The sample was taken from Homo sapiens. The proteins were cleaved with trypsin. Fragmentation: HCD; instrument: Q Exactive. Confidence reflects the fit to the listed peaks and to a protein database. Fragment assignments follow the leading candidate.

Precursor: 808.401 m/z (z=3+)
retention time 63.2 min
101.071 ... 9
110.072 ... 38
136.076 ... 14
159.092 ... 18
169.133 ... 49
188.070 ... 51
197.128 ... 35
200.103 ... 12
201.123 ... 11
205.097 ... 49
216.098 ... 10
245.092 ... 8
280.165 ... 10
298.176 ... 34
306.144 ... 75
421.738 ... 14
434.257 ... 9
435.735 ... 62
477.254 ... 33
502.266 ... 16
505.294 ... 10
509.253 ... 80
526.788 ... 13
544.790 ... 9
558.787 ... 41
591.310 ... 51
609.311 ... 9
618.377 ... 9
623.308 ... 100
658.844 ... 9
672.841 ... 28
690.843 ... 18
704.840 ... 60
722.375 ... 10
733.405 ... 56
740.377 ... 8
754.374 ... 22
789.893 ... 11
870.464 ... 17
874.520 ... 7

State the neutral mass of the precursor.
Take the m/z, subtract 1.00728, multiply what remains by 3, and you get 2422.181 Da.

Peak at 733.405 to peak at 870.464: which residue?
The peaks are 137.059 apart, matching histidine (H) with residue mass 137.059.

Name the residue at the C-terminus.
That is tryptophan (W).

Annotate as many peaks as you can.
mz,ion
205.10,y1
306.14,y2
502.27,y4
434.26,b1
505.29,b2
618.38,b3
733.41,b4
870.46,b5
435.74,b5^2+
509.25,b6^2+
558.79,b7^2+
623.31,b8^2+
704.84,b9^2+
754.37,b10^2+
789.89,b11^2+
169.13,internal PV-28
197.13,internal PV
200.10,internal AQ
201.12,internal VT
216.10,internal NT
280.17,internal TPV-18
298.18,internal TPV
101.07,Imm-Q
110.07,Imm-H
136.08,Imm-Y
159.09,Imm-W

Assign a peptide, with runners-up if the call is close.
[+304.2071]-EALDHM[+15.9949]VEYVAQNTPVTW (very strong)

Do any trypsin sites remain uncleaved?
Missed cleavages: none.

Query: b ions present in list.
b1, b2, b3, b4, b5, b6, b7, b8, b9, b10 and b11.

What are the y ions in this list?
y1, y2 and y4.

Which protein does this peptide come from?
Perilipin-3 (PLIN3, O60664), residues 399 to 416.